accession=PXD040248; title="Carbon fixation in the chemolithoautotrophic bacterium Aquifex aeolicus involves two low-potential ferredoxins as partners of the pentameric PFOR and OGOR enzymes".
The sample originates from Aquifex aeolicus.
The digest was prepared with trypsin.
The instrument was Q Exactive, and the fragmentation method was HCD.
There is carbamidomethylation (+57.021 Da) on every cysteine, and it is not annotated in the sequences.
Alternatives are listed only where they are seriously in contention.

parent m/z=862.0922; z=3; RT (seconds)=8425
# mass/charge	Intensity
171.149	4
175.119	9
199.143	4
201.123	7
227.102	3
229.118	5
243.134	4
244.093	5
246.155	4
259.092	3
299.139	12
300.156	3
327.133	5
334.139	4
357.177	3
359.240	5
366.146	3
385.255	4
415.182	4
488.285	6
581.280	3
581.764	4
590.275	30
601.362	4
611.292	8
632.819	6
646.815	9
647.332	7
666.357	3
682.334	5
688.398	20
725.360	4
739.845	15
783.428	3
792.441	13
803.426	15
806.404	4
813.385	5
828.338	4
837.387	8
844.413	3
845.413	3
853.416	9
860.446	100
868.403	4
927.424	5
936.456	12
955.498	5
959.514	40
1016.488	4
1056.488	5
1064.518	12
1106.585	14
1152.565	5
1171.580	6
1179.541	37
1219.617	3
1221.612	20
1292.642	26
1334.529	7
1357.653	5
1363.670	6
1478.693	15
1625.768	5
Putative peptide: YYQRPEVQDIADFVGDSLELAR
How sure: confident
Also possible: none found
Modified residues: none
Elemental formula: C115H174N30O38
Precursor error: -2.2 ppm
Matched intensity: 79%
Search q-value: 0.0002
Neutral mass: 2583.255 Da
Termini: one end was not made by the enzyme
Residues the ladder does not order: Q3-R4, P5-E6
Peak identities:
* 175.119 = y_1
* 201.123 = internal SL
* 227.102 = internal PE
* 229.118 = internal EV
* 243.134 = internal LE
* 244.093 = internal QD
* 246.155 = y_2
* 299.139 = a_2
* 300.156 = internal DIA
* 327.133 = b_2
* 334.139 = internal ADF
* 357.177 = internal EVQ
* 359.240 = y_3
* 415.182 = internal DIAD
* 488.285 = y_4
* 581.764 = b_9-17^2
* 590.275 = b_9^2
* 601.362 = y_5
* 611.292 = b_4
* 646.815 = b_10^2
* 682.334 = b_11^2
* 688.398 = y_6
* 739.845 = b_12^2
* 803.426 = y_7
* 813.385 = b_13^2
* 837.387 = b_6
* 860.446 = y_8
* 936.456 = b_7
* 959.514 = y_9
* 1064.518 = b_8
* 1106.585 = y_10
* 1179.541 = b_9
* 1221.612 = y_11
* 1292.642 = parent^2
* 1363.670 = b_11
* 1478.693 = b_12
* 1625.768 = b_13